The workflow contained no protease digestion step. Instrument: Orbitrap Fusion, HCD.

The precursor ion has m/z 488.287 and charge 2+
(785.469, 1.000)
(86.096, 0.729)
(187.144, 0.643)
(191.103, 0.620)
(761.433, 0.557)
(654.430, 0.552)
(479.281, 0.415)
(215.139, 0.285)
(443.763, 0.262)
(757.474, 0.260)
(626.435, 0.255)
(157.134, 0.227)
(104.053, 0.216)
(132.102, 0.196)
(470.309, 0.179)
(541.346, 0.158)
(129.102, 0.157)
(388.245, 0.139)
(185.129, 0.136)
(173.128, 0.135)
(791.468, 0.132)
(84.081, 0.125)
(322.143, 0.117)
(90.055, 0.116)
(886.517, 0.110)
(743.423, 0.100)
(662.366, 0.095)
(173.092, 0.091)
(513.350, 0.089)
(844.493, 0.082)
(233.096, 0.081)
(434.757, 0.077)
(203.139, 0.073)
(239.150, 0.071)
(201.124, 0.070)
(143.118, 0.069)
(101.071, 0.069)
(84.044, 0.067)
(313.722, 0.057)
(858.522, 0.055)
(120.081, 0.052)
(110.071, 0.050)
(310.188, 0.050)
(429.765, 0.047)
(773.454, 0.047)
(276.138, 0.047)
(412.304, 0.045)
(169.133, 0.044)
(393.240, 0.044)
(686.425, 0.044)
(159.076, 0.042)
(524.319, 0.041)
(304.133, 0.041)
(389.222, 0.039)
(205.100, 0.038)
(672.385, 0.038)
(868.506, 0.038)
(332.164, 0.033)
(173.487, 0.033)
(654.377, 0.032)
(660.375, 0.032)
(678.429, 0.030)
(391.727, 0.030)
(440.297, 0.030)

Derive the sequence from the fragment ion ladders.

The 2+ precursor ion, m/z 488.287, has neutral mass 974.559 Da.

From a start of water plus a proton (19.018), the y ions read from the C-terminal end:
y1 90.055: +71.037 = A
y2 191.103: +101.048 = T
y3 322.143: +131.040 = M
y? 662.366: +340.223 = a gap of unknown composition
y? 761.433: +99.067 = V
From the last y ion to the intact peptide (MH+): 214.13 = tentatively L/I + T, order unknown

b series, N-terminal residue first, counted from a proton (1.007):
b2 215.139: +214.132 = tentatively L/I + T, order unknown
b4 470.309: +255.170 = tentatively R + V, order unknown
b5 541.346: +71.037 = A
b6 654.430: +113.084 = L/I
b7 785.469: +131.039 = M
b8 886.517: +101.048 = T
Gap from the last b ion to MH+ - H2O: 71.04 = A

From b 470.309, y 662.366 and the neutral mass: 156.10 = R

Sequence with mass gaps: <214.132>VRALMTA. I and L are not distinguished.

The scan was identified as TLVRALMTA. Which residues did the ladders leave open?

214.132: TL, 214.132 by calculation
Calculated mass 974.558 Da; observed 974.559 Da.

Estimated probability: 99%
Fragment matches: 90.055 -> y1; 191.103 -> y2; 322.143 -> y3; 662.366 -> y6; 761.433 -> y7; 215.139 -> b2; 470.309 -> b4; 541.346 -> b5; 654.430 -> b6; 785.469 -> b7; 393.240 -> b7++; 886.517 -> b8; 443.763 -> b8++; 173.092 -> y2-H2O; 304.133 -> y3-H2O; 743.423 -> y7-H2O; 524.319 -> b5-NH3; 868.506 -> b8-H2O; 434.757 -> b8-H2O++; 187.144 -> a2; 513.350 -> a5; 626.435 -> a6; 757.474 -> a7; 858.522 -> a8; 479.281 -> p-H2O++; 157.134 -> int AL-CO; 185.129 -> int AL; 205.100 -> int MT-CO; 233.096 -> int MT; 440.297 -> int LVRA; 86.096 -> immonium L/I; 104.053 -> immonium M